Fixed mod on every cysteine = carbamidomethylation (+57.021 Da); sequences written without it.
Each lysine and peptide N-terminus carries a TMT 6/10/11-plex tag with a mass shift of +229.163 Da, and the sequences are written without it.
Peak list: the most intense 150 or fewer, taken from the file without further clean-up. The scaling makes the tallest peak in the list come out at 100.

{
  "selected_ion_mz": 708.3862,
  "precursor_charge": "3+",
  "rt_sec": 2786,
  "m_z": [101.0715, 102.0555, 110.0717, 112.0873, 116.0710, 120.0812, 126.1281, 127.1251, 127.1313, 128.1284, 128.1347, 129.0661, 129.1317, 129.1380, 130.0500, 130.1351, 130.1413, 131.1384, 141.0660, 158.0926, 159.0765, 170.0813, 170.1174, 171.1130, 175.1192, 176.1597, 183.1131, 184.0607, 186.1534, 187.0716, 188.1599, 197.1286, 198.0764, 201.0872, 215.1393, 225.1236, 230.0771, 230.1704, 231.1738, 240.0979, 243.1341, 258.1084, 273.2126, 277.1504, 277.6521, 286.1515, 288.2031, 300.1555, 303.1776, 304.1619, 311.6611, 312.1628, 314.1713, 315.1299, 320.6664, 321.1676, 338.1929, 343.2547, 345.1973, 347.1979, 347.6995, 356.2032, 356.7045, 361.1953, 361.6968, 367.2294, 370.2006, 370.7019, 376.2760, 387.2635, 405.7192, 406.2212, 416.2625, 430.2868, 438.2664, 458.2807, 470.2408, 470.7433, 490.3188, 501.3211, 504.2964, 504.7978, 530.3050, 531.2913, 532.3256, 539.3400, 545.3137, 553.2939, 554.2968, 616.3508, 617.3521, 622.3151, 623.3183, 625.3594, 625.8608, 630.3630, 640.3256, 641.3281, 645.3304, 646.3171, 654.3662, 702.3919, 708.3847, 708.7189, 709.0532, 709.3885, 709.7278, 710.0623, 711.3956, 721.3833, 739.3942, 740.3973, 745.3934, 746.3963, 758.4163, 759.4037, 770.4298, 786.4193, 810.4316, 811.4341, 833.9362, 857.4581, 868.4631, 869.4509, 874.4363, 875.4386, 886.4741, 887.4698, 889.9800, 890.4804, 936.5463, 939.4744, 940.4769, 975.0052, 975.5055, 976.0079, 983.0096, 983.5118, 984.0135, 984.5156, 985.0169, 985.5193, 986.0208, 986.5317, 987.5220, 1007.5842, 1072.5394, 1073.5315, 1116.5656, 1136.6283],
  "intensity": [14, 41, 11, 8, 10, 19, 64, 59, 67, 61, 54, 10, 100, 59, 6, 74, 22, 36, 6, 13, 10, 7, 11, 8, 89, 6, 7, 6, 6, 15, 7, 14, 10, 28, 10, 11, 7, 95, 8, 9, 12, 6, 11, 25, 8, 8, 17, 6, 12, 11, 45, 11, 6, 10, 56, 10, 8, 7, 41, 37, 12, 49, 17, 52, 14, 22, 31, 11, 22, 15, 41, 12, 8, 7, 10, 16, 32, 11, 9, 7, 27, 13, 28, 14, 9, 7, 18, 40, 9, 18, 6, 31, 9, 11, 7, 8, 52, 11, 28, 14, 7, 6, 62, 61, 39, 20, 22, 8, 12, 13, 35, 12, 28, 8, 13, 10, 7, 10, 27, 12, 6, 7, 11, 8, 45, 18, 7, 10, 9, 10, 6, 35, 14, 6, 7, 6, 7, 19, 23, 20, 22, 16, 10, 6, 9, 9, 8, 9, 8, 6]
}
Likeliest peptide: DLSAEELEAFQKER
Match confidence: 99%
Not ruled out: nothing close
Calculated monoisotopic mass: 2122.1312 Da
Error: +2.6 ppm
Matched intensity: 47%
Bond coverage: 11 of 13
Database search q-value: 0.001
Protein: Large ribosomal subunit protein uL11m (Mrpl11, Q9CQF0)
Location: 158-171
Measured neutral mass: 2122.137 Da
Identified fragments:
| m/z | ion |
|---|---|
| 175.1192 | y1 |
| 304.1619 | y2 |
| 936.5463 | y5 |
| 1007.5842 | y6 |
| 504.2964 | y6++ |
| 1136.6283 | y7 |
| 625.3594 | y8++ |
| 889.9800 | y13++ |
| 345.1973 | b1 |
| 458.2807 | b2 |
| 545.3137 | b3 |
| 616.3508 | b4 |
| 745.3934 | b5 |
| 874.4363 | b6 |
| 987.5220 | b7 |
| 1116.5656 | b8 |
| 158.0926 | y1-NH3 |
| 286.1515 | y2-H2O |
| 430.2868 | a2 |
| 708.3847 | p+++ |
| 314.1713 | int LEA |
| 101.0715 | imm. Q |
| 102.0555 | imm. E |
| 112.0873 | imm. R-NH3 |
| 120.0812 | imm. F |
| 230.1704 | whole tag |
| 126.1281 | reporter ion |
| 127.1251 | reporter ion |
| 127.1313 | reporter ion |
| 128.1284 | reporter ion |
| 128.1347 | reporter ion |
| 129.1317 | reporter ion |
| 129.1380 | reporter ion |
| 130.1351 | reporter ion |
| 130.1413 | reporter ion |
| 131.1384 | reporter ion |
| 231.1738 | whole tag isotope |
| 504.7978 | y6++ isotope |
| 617.3521 | b4 isotope |
| 625.8608 | y8++ isotope |
| 708.7189 | p+++ isotope |
| 709.0532 | p+++ 2nd isotope |
| 709.3885 | p+++ 3rd isotope |
| 746.3963 | b5 isotope |
| 875.4386 | b6 isotope |
| 890.4804 | y13++ isotope |
Probable second peptide in the scan: HADSVAELGEQIDNLQR, 3+, precursor 708.70. Ions: y2 303.1776, y3 416.2625, b2 438.2664, y4 530.3050, b3 553.2939, b4 640.3256, y5 645.3304, b5 739.3942, y6 758.4163, b6 810.4316, y7 886.4741, b7 939.4744, y9 1072.5394

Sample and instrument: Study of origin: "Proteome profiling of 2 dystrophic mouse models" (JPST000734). The sample analysed here came from Mus musculus. Sample conditions: strain: C57BL/6 background; material: tibialis anterior muscle; health: mixed: healthy and Duchenne muscular dystrophy models; time: 16 weeks of age; multiplexed genotypes: wild type, mdx, mdx52 (3 mice each); fraction: IEF fraction 32. Proteolysis: trypsin. Fragmentation was carried out by HCD, with Q Exactive as the instrument.